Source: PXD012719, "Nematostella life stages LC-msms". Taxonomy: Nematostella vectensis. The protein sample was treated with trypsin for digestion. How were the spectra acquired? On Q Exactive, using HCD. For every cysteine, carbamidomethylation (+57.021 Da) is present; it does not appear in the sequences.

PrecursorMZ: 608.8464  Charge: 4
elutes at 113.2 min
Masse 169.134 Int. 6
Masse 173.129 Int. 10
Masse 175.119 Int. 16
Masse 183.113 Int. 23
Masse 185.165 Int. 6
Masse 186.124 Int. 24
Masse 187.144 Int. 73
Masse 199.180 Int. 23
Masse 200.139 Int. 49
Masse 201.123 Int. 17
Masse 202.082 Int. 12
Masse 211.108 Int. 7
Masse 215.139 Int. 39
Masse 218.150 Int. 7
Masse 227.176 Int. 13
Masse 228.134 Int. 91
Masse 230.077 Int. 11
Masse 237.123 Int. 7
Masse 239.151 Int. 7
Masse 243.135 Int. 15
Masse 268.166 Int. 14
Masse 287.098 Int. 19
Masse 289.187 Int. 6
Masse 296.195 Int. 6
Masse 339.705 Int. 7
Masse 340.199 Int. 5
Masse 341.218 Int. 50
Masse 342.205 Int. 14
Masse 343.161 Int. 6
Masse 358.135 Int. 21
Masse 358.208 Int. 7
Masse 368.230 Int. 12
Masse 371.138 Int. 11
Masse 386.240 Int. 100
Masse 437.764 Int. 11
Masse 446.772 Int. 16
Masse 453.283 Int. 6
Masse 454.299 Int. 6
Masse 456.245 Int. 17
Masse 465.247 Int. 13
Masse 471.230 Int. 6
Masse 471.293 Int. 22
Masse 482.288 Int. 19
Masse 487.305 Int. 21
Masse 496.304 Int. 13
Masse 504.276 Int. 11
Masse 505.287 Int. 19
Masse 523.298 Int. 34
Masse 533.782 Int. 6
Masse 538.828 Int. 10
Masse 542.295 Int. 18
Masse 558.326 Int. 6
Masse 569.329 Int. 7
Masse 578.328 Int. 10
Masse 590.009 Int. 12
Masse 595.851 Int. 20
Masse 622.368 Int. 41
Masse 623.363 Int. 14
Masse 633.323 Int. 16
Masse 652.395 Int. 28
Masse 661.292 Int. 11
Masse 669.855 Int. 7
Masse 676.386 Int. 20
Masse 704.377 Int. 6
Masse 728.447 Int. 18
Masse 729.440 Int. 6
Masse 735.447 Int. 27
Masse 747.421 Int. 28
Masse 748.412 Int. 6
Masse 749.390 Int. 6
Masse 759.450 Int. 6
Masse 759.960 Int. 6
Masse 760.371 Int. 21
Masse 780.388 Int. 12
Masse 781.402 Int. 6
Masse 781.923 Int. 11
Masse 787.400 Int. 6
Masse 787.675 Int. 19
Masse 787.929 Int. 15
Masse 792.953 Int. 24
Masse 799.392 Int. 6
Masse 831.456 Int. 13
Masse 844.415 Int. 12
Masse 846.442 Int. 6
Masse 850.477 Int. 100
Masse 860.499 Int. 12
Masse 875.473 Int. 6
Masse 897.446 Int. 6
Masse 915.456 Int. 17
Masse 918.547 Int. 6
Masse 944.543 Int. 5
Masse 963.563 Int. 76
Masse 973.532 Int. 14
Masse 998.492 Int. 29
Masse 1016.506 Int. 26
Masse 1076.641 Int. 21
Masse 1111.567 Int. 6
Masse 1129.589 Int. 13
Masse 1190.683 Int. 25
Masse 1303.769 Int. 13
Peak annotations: y4 at 386.24; y8 at 850.48; int. IN at 228.13; y9 at 963.56; int. TI-CO at 187.14; int. IIN at 341.22; y2-H2O at 200.14; y6 at 622.37; int. TI at 215.14; y5 at 523.30; b11-H2O at 998.49; y12++ at 652.40; y7 at 735.45; b11 at 1016.51; y11 at 1190.68; b2 at 186.12; int. II-CO at 199.18; b5 at 471.29; int. NDGA at 358.14; y10 at 1076.64; y11++ at 595.85; int. NDG at 287.10; y9++ at 482.29; b10 at 915.46; int. NLLD at 456.25; y2-NH3 at 201.12; int. LLD at 342.21; int. DIVH at 465.25; y12 at 1303.77; int. II at 227.18; b12 at 1129.59; int. SN at 202.08; y7++ at 368.23; b9 at 844.42; int. ND at 230.08; y10++ at 538.83; y2 at 218.15; b3-H2O at 239.15; b4 at 358.21; b14-H2O++ at 669.86; b8 at 787.40; b10-H2O at 897.45; b12-H2O at 1111.57; b6 at 558.33; y3 at 289.19; y14++ at 759.45; b5-H2O at 453.28; b4-H2O at 340.20
Best candidate: GKATISNDGATIINLLDIVHPAAK
Probability: 0.90
Modified residues: none
Elemental formula: C107H182N30O34
Precursor mass error: +5.3 ppm
Bond coverage: 19 of 23
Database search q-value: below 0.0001
From protein: T-complex protein 1 subunit eta (NEMVEDRAFT_v1g238513, A7RIF0)
Location: 53-76
Measured neutral mass: 2431.356 Da
Residues the ladder does not order: G1-K2, A3-T4, N7-D8, A23-K24